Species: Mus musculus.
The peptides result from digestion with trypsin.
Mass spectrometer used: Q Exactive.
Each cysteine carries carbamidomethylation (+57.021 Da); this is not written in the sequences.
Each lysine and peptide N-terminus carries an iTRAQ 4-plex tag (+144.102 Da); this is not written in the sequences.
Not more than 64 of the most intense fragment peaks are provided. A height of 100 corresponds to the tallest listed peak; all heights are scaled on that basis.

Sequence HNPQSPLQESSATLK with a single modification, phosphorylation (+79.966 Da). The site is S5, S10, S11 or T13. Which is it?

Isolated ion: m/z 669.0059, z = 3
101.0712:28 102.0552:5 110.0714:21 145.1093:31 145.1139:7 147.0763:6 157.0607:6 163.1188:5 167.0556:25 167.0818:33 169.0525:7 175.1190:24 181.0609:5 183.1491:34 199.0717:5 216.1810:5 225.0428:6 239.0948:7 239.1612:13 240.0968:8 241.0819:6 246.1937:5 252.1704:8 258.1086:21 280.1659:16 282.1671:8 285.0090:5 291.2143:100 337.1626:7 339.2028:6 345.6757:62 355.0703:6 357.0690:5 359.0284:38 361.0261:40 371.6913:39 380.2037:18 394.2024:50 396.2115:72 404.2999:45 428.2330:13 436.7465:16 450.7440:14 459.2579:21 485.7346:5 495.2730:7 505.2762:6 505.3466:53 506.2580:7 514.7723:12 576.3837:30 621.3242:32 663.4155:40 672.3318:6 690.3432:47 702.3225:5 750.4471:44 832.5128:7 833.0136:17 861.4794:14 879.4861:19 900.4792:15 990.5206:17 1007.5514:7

site: S5 | peptide: HNPQS[+79.9663]PLQESSATLK. The fragment evidence, y6 at 750.4471, y7 at 879.4861 and y8 at 1007.5514, agrees with S5 but not with S10. Judged by y5 at 663.4155, y6 at 750.4471 and y7 at 879.4861, the fit is to S5 and not to S11. The fragment evidence, y3 at 505.3466, y5 at 663.4155 and y6 at 750.4471, agrees with S5 but not with T13.

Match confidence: 99%
Ions assigned: 101.0712 [immonium Q], 102.0552 [immonium E], 110.0714 [immonium H], 145.1093 [intact tag], 240.0968 [QE-H2O internal], 258.1086 [QE internal], 282.1671 [b1], 291.2143 [y1], 339.2028 [PLQ internal], 345.6757 [b5-H3PO4++], 394.2024 [b6-H3PO4++], 396.2115 [b2], 404.2999 [y2], 450.7440 [b7-H3PO4++], 495.2730 [y8-H2O++], 505.3466 [y3], 514.7723 [b8-H3PO4++], 576.3837 [y4], 621.3242 [b4], 663.4155 [y5], 690.3432 [b5-H3PO4], 750.4471 [y6], 861.4794 [y7-H2O], 879.4861 [y7], 900.4792 [b7-H3PO4], 990.5206 [y8-NH3], 1007.5514 [y8]